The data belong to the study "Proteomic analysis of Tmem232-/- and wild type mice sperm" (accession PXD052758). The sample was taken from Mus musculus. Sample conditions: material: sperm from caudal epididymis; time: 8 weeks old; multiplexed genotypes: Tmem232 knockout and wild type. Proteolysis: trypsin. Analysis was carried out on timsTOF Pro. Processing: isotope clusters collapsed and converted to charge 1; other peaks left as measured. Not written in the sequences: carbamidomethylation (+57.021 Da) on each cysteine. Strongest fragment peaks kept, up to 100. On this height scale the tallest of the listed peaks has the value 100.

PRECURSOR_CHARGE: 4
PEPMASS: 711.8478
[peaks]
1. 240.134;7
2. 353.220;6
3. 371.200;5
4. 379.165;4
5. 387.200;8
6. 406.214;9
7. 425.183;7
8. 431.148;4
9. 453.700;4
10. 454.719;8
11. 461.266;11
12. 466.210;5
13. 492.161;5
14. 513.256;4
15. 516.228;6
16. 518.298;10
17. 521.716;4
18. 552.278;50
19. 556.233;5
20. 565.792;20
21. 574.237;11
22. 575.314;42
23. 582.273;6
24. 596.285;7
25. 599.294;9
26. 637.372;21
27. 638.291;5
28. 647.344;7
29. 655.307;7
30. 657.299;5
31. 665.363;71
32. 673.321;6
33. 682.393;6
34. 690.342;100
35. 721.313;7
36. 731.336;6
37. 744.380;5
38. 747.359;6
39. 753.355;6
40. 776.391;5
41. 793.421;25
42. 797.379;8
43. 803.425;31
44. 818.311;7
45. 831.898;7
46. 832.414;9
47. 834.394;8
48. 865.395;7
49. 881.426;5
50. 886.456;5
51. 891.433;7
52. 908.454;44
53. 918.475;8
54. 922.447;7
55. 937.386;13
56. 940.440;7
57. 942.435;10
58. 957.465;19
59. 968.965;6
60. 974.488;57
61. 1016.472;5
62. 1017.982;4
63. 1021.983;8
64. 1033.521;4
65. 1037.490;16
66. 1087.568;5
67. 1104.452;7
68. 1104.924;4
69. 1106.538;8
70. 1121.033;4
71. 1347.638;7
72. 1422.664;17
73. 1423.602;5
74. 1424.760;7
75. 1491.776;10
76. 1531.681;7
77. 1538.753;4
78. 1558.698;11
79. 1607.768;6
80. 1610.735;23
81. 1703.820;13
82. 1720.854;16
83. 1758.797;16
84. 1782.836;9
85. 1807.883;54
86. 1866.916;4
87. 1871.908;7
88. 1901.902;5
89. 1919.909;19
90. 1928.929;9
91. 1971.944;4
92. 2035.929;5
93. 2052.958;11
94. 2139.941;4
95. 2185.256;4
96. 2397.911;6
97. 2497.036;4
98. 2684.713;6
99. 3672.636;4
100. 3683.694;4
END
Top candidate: KFEFIQDESGGDKEFLGNLDNNSLK
Chance of being right: 99%
PTMs: none | Chemical formula: C125H190N32O44 | Calculated monoisotopic mass: 2843.3614 Da | Error: +0.3 ppm | Explained intensity: 58% | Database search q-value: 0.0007 | Protein match: Lactadherin (Mfge8, P21956) | Position in protein: 246-270 | Species: Mus musculus | Order taken from the database: K1-F4, G11-D12, K13-E14, G17-N18, N22-K25
Interpreted peaks:
387.200  b3-H2O
431.148  int(DNNS)
461.266  y4
518.298  int(KEFL)
552.278  b4
575.314  y5
582.273  b10-H2O++
637.372  a5
665.363  b5
673.321  y6-NH3
690.342  y6
776.391  b6-NH3
793.421  b6
803.425  y7
832.414  y15++
891.433  b7-NH3
908.454  b7
957.465  y9-NH3
968.965  y18++
974.488  y9
1037.490  b8
1087.568  y10
1491.776  y13
1610.735  b14
1703.820  y16-NH3
1720.854  y16
1807.883  y17
1919.909  y18-NH3